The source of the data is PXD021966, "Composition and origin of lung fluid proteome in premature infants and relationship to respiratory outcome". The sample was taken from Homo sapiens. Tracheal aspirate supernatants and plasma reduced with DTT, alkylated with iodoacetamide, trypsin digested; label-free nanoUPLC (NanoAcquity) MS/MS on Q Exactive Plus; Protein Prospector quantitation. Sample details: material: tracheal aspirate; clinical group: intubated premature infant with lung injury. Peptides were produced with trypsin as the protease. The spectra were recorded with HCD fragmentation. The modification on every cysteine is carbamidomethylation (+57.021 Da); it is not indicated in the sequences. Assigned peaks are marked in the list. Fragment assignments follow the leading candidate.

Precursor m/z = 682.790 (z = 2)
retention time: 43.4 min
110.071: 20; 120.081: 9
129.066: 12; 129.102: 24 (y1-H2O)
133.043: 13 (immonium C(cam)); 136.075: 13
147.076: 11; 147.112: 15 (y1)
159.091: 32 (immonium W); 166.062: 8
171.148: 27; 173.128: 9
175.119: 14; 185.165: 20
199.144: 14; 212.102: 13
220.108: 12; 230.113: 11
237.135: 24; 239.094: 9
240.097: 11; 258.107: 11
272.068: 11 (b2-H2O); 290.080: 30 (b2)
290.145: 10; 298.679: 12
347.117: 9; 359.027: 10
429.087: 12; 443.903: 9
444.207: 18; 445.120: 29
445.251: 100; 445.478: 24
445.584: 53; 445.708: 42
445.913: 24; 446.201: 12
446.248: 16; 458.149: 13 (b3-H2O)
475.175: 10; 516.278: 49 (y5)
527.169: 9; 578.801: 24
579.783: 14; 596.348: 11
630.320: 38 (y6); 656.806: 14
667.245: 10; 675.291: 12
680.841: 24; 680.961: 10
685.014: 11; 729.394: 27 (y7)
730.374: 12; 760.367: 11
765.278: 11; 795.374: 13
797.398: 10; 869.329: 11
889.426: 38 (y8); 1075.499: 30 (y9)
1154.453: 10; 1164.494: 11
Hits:
- ECWCVNPNTGK, 0.99
Modifications: only the fixed ones | Share of listed intensity explained: 27% | Backbone bonds with an ion: 6 of 10 | Neutral mass: 1363.565 Da | Cleavage: one end was not made by the enzyme | Stretches of unproven order: E1-C2, P7-G10